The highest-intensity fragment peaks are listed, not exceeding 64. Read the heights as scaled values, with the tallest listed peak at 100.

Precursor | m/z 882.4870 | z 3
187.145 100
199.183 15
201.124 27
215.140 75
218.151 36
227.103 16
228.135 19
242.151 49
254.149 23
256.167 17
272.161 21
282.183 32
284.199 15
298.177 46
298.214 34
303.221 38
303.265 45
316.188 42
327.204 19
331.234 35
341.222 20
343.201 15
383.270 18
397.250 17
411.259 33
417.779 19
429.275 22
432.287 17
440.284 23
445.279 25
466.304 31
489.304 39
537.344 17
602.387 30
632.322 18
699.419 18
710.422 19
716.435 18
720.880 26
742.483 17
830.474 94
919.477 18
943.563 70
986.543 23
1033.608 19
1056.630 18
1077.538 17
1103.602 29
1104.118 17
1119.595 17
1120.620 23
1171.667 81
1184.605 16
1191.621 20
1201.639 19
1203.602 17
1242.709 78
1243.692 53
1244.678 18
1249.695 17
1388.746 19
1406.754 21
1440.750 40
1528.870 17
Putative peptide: TLTIVDTGIGM(+15.99)TK(+56.03)ADLINNLGTIAK
Confidence: tentative
Other candidates: TLTLVDTGIGM(+15.99)TK(+56.03)ADLINNLGTIAK [tentative]
The I/L forms fit the peaks equally well.
Precursor neutral mass: 2644.439 Da
Labelled peaks (first sequence):
187.145  a2
830.474  y8
1171.667  y11
1242.709  y12
215.140  b2
943.563  y9
298.177  b3-H2O
316.188  b3
489.304  y5
218.151  y2
331.234  y3
411.259  b4-H2O
602.387  y6
201.124  y2-NH3
254.149  int. TGI-H2O
429.275  b4
272.161  int. TGI
341.222  int. LIN
228.135  int. IN
1056.630  y10
716.435  y7
256.167  int. K(+56.03)A
432.287  y4
343.201  int. GTIA

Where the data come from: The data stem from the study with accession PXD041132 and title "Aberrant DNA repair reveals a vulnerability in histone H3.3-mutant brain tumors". Organism of origin: Homo sapiens. Proteins were subjected to digestion with trypsin. Measured on Q Exactive HF (HCD).